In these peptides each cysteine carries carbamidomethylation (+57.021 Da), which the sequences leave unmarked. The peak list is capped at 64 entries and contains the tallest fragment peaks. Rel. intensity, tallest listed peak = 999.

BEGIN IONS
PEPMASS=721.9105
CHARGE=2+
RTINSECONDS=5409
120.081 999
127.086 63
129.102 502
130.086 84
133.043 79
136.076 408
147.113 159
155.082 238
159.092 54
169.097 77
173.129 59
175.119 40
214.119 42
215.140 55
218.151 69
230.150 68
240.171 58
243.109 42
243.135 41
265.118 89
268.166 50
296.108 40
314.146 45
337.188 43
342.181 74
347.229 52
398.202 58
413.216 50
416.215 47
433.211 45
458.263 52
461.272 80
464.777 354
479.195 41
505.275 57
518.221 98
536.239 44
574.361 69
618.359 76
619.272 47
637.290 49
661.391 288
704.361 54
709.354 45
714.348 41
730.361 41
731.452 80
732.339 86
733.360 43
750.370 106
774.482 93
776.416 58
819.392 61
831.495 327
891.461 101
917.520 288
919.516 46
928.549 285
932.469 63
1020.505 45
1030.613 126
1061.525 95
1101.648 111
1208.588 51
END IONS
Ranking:
#1 VNQAIWLLTTGAR, probability 0.90
Formula: C65H107N19O18
Monoisotopic mass: 1441.8041 Da
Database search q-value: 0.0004
Stretches of unproven order: V1-N2, T9-A12
Fragment annotation: y1 +R at 175.12, y5 at 505.28, y6 +L at 618.36, y7 +L at 731.45, y8 +W at 917.52, y9 +I at 1030.61, y10 +A at 1101.65, b2 +VN at 214.12, b3 +Q at 342.18, b4 +A at 413.22, Imm-W at 159.09

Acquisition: The digestion used trypsin. Spectra from Q Exactive HF.